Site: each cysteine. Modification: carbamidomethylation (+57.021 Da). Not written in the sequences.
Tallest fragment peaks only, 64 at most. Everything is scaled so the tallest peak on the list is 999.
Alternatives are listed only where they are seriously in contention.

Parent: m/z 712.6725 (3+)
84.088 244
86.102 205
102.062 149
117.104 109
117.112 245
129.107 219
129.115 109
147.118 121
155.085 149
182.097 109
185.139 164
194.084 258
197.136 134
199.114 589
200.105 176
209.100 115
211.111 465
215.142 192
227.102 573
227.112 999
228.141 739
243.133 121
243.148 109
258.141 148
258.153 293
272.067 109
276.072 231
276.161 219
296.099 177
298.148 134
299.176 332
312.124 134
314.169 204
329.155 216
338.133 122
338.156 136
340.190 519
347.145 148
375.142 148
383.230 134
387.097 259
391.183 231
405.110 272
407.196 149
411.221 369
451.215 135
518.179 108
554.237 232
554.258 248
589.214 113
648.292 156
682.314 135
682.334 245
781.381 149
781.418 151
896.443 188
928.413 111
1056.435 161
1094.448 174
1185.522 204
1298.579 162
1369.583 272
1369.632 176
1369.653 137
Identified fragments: b2 at 228.14, PEI internal at 340.19, b2-17 at 211.11, PEIA internal at 411.22, b3 at 299.18, ECD internal at 405.11, ECD-18 internal at 387.10, y5 at 682.33, y4 at 554.24, y3 at 391.18, y2 at 276.16, EIA internal at 314.17, y9 at 1185.52, y7 at 896.44, y11 at 1369.63, y10 at 1298.58, y8 at 1056.44, y6 at 781.42, KYD internal at 407.20, CDV internal at 375.14, y2-18 at 258.14, AEP internal at 298.15, y1 at 147.12
Assignment: VQAEPEIALECDVKYDEK (99%)
Chemical formula: C92H146N22O34S
Theoretical neutral mass: 2135.0093 Da
Precursor error: -6.4 ppm
Intensity explained: 41%
Backbone bonds with an ion: 13 of 17
Residues whose order the peaks leave open: V1-Q2, E4-I7

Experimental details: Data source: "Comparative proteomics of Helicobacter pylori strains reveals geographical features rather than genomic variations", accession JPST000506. Sample conditions: organism: Helicobacter pylori. The proteins were cleaved with trypsin.